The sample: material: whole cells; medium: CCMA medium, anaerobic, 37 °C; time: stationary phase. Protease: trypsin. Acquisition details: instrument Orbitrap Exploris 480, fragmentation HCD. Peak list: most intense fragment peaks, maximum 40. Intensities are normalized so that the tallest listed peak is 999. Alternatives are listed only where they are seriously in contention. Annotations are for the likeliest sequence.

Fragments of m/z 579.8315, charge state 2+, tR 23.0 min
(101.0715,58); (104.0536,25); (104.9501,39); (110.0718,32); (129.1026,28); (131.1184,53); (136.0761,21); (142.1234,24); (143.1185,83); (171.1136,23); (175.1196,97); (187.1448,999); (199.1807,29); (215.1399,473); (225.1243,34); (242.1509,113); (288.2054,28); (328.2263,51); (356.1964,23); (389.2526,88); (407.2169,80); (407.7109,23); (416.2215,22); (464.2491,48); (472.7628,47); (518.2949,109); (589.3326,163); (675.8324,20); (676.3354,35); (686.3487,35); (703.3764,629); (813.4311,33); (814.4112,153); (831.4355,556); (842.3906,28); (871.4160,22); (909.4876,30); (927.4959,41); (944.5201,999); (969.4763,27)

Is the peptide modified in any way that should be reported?
No modifications to list.

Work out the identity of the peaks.
175.1196 = y1 | 288.2054 = y2 | 389.2526 = y3 | 518.2949 = y4 | 589.3326 = y5 | 703.3764 = y6 | 831.4355 = y7 | 416.2215 = y7^2+ | 944.5201 = y8 | 472.7628 = y8^2+ | 215.1399 = b2 | 328.2263 = b3 | 686.3487 = y6-17 | 813.4311 = y7-18 | 814.4112 = y7-17 | 407.2169 = y7-18^2+ | 407.7109 = y7-17^2+ | 927.4959 = y8-17 | 464.2491 = y8-17^2+ | 187.1448 = a2 | 242.1509 = internal-LQ | 356.1964 = internal-LQN | 101.0715 = Imm-Q

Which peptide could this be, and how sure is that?
TILQNAETIR (99%)

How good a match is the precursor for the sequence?
We calculate m/z 579.8275, so the error is +6.9 ppm.